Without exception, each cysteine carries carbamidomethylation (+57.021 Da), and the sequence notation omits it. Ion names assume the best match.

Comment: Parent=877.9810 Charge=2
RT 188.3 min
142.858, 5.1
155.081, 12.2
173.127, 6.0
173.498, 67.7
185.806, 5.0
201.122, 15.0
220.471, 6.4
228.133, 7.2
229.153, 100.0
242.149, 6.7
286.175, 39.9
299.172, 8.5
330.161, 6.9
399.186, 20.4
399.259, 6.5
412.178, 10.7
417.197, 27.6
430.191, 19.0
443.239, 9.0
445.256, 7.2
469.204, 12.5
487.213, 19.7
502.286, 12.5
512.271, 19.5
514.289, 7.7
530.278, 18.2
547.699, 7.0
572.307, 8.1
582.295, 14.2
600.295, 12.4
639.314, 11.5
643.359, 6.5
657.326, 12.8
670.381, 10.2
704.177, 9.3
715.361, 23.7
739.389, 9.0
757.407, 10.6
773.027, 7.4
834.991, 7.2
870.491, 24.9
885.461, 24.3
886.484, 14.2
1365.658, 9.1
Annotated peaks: internal GP at 155.081, a2 at 173.127, b2 at 201.122, internal IN at 228.133, y2 at 229.153, y3 at 286.175, b4-H2O at 399.186, y4 at 399.259, b4 at 417.197, a5 at 502.286, b5-H2O at 512.271, y5 at 514.289, b5 at 530.278, b6 at 643.359, y8 at 715.361, b7-H2O at 739.389, b7 at 757.407, b8 at 870.491, y10 at 885.461
Candidate sequences:
1. SITDIINIGIGGSDLGPL, probability 0.99
Chemical formula: C77H131N19O27
Calculated monoisotopic mass: 1753.9462 Da
Mass error: +0.7 ppm
Backbone bonds with an ion: 11 of 17
Neutral mass: 1753.947 Da
Termini: one end was not made by the enzyme

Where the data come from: The sample is from Mus musculus. The proteins underwent trypsin digestion. Spectra from Orbitrap Fusion Lumos, fragmentation method HCD.